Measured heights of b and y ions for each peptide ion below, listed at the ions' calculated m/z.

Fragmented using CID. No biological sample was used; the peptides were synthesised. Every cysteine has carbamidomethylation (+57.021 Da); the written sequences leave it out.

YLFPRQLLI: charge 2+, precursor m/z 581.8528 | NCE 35
BEGIN PEAKS
245.19: 85 "y2"
277.15: 348 "b2"
339.19: 2 "b5^2"
358.27: 35 "y3"
370.24: 24 "y6^2"
403.22: 5 "b6^2"
424.22: 193 "b3"
443.78: 401 "y7^2"
459.76: 227 "b7^2"
486.33: 8 "y4"
500.32: 18 "y8^2"
516.31: 999 "b8^2"
521.28: 11 "b4"
642.43: 36 "y5"
677.38: 14 "b5"
739.48: 690 "y6"
805.44: 25 "b6"
886.55: 549 "y7"
918.52: 225 "b7"
999.63: 9 "y8"
1031.60: 126 "b8"
END PEAKS

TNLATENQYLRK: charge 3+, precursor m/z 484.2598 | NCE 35
BEGIN PEAKS
147.11: 1 "y1"
216.10: 163 "b2"
329.18: 76 "b3"
354.21: 3 "y5^2"
400.22: 18 "b4"
411.24: 20 "y6^2"
416.30: 4 "y3"
475.76: 56 "y7^2"
501.27: 3 "b5"
526.28: 520 "y8^2"
561.80: 380 "y9^2"
579.36: 6 "y4"
618.34: 999 "y10^2"
630.31: 1 "b6"
675.36: 69 "y11^2"
707.42: 1 "y5"
744.35: 1 "b7"
821.46: 2 "y6"
872.41: 1 "b8"
950.51: 1 "y7"
1035.47: 1 "b9"
1051.55: 1 "y8"
1148.56: 1 "b10"
END PEAKS

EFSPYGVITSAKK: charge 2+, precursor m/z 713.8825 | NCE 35
BEGIN PEAKS
275.21: 61 "y2"
277.12: 57 "b2"
324.21: 10 "y6^2"
346.24: 195 "y3"
364.15: 62 "b3"
402.25: 12 "y8^2"
433.28: 80 "y4"
461.20: 50 "b4"
483.78: 50 "y9^2"
532.31: 755 "y10^2"
534.32: 239 "y5"
575.83: 811 "y11^2"
624.27: 39 "b5"
640.83: 79 "b12^2"
647.41: 608 "y6"
649.36: 364 "y12^2"
746.48: 131 "y7"
780.36: 103 "b7"
803.50: 395 "y8"
893.44: 139 "b8"
966.56: 114 "y9"
994.49: 38 "b9"
1063.61: 999 "y10"
1081.52: 146 "b10"
1150.65: 239 "y11"
1152.56: 49 "b11"
1280.65: 79 "b12"
1297.72: 12 "y12"
END PEAKS